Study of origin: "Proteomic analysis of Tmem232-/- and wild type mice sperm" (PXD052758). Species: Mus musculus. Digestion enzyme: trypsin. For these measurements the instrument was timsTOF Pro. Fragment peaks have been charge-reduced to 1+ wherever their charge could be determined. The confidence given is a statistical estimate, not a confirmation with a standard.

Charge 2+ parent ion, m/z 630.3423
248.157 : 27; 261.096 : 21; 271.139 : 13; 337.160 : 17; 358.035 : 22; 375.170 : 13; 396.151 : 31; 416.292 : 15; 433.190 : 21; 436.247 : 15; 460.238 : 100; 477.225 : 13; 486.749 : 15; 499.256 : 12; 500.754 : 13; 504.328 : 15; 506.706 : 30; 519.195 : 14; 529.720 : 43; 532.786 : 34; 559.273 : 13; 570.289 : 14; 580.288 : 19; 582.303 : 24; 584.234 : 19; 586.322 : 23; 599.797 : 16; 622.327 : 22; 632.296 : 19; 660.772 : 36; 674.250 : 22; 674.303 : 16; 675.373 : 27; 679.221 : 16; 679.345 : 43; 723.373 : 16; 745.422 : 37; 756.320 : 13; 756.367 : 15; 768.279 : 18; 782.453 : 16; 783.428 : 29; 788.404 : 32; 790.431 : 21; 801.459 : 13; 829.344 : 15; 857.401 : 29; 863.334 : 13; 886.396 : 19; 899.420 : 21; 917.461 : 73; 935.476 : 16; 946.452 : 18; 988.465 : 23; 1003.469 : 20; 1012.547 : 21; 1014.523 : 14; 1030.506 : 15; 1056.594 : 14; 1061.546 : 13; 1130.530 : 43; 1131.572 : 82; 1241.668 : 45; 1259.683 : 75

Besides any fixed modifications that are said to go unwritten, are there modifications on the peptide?
None.

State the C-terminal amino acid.
Lysine (K)

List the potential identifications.
KTLENLTPDTK (confidence 98%)

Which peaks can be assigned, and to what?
[(460.238, "y4"), (1131.572, "y10"), (1259.683, "p"), (917.461, "y8"), (788.404, "y7"), (783.428, "b7-NH3"), (248.157, "y2"), (586.322, "b5"), (1012.547, "b9"), (782.453, "b7-H2O")]

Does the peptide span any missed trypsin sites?
1 missed, following K1.